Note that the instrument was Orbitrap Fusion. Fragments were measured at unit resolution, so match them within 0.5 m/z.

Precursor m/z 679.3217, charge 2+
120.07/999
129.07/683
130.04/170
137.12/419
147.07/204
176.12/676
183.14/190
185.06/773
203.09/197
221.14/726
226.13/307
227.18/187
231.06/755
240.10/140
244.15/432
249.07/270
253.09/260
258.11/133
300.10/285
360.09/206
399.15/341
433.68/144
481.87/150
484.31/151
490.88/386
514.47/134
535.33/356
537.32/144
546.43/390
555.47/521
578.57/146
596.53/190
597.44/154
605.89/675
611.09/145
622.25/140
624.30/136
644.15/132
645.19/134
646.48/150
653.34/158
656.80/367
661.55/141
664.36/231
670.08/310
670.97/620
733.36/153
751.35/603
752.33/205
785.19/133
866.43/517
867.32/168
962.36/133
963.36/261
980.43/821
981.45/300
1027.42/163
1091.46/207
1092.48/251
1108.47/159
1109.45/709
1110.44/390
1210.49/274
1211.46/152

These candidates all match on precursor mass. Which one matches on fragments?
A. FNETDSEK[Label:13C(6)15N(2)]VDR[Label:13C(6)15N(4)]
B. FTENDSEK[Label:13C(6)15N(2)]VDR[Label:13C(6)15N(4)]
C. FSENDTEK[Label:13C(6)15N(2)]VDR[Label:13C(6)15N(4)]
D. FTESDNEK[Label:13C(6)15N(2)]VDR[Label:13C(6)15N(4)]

FTENDSEK[Label:13C(6)15N(2)]VDR[Label:13C(6)15N(4)], labeled B. b and y ions that find a matching peak: 11 for A, 15 for B, 7 for C and 12 for D.

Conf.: 99%
Annotation: y(1) (185.06), a(2) (221.14), b(2)-H2O (231.06), b(2) (249.07), y(2) (300.10), b(3)-H2O (360.09), y(3) (399.15), y(7)²⁺ (433.68), y(8)-H2O²⁺ (481.87), y(8)²⁺ (490.88), y(4) (535.33), y(9)²⁺ (555.47), y(10)²⁺ (605.89), y(5) (664.36), parent-H2O²⁺ (670.08), y(6)-H2O (733.36), y(6) (751.35), y(6) iso1 (752.33), y(7) (866.43), y(7) iso1 (867.32), y(8)-NH3 (963.36), y(8) (980.43), y(8) iso1 (981.45), y(9)-H2O (1091.46), y(9)-NH3 (1092.48), y(9) (1109.45), y(9) iso1 (1110.44), y(10) (1210.49), y(10) iso1 (1211.46)